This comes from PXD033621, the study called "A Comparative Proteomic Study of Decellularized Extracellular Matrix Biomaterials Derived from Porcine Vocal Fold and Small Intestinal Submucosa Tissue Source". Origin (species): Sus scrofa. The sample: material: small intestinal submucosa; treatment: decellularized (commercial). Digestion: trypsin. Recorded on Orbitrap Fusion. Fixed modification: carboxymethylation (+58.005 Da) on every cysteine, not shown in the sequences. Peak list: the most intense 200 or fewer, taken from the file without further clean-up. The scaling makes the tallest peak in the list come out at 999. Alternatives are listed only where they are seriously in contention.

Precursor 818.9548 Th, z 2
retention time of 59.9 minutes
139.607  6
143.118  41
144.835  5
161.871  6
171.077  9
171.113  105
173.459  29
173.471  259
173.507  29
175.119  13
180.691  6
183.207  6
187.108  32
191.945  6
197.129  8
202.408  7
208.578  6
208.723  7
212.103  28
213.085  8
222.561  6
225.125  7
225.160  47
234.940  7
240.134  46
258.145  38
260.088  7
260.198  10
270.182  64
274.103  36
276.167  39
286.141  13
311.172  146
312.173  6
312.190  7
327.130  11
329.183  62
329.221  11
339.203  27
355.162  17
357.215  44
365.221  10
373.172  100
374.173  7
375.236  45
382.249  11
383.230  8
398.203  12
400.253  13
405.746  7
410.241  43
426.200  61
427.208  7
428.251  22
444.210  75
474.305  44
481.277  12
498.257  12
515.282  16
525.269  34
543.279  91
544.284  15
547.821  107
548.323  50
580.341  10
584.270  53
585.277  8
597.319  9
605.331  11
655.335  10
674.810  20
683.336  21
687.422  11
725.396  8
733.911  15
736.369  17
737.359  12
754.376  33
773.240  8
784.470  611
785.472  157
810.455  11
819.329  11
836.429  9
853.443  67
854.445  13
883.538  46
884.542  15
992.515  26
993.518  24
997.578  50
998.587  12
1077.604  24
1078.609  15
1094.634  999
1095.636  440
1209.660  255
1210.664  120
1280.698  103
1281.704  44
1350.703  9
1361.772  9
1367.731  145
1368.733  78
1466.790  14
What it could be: {"VAVSADPNVPNVVVTR": 0.99}
Modified residues: none | Molecular formula: C71H121N21O23 | Explained intensity: 84% | Bond coverage: 13 of 15 | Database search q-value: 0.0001 | Stretches of unproven order: V1-A2, N11-V12
Ions assigned:
175.12,y1+
276.17,y2+
375.24,y3+
474.31,y4+
687.42,y6+
784.47,y7+
883.54,y8+
997.58,y9+
1094.63,y10+
547.82,y10++
1209.66,y11+
605.33,y11++
1280.70,y12+
1367.73,y13+
1466.79,y14+
733.91,y14++
171.11,b2+
270.18,b3+
357.22,b4+
428.25,b5+
543.28,b6+
754.38,b8+
853.44,b9+
1077.60,y10-NH3+
1350.70,y13-NH3+
725.40,y14-NH3++
339.20,b4-H2O+
410.24,b5-H2O+
525.27,b6-H2O+
736.37,b8-H2O+
143.12,a2+
329.22,a4+
400.25,a5+
515.28,a6+
187.11,internal VS
197.13,internal VP
212.10,internal PN
213.09,internal DP
240.13,internal AVS-H2O
258.15,internal AVS
274.10,internal SAD
311.17,internal PNV
327.13,internal DPN
329.18,internal AVSA
373.17,internal VSAD
426.20,internal DPNV
312.17,internal PNV 13C
374.17,internal VSAD 13C
544.28,b6+ 13C
548.32,y10++ 13C
785.47,y7+ 13C
854.45,b9+ 13C
884.54,y8+ 13C
998.59,y9+ 13C
1078.61,y10-NH3+ 13C
1095.64,y10+ 13C
1210.66,y11+ 13C
1281.70,y12+ 13C
1368.73,y13+ 13C